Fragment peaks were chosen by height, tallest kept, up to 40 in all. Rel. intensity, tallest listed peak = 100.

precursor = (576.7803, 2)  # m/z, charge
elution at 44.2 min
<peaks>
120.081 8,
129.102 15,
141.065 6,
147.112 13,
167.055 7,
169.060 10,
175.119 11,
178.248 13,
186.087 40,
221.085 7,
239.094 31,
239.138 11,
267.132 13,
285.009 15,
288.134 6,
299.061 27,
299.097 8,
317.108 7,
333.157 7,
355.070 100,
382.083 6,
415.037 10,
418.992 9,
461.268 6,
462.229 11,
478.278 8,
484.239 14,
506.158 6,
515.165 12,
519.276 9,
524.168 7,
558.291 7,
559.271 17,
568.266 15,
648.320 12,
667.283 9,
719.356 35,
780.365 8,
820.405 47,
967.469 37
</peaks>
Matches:
* ANFTAEEKDK	99%
Chemical formula: C49H77N13O19 | Precursor mass error: +0.2 ppm | Matched intensity: 41% | Bond coverage: 6 of 9 | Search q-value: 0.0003 | Neutral mass: 1151.546 Da | Order not fixed by the main ion series: A1-N2, E7-D9
Peak annotations:
ion	m/z
y7	820.41
b2	186.09
y8	967.47
y6	719.36
precursor-NH3 2+	568.27
y1-H2O	129.10
y8 2+	484.24
y1	147.11
y5	648.32
b2-NH3	169.06
y4	519.28
imm. F	120.08
b3	333.16

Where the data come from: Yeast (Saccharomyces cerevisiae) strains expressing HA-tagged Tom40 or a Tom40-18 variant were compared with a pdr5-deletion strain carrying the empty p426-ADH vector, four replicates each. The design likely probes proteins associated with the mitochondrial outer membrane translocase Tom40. Recorded for this sample: organism: Saccharomyces cerevisiae. Protein cleavage by trypsin. Fragmented using HCD.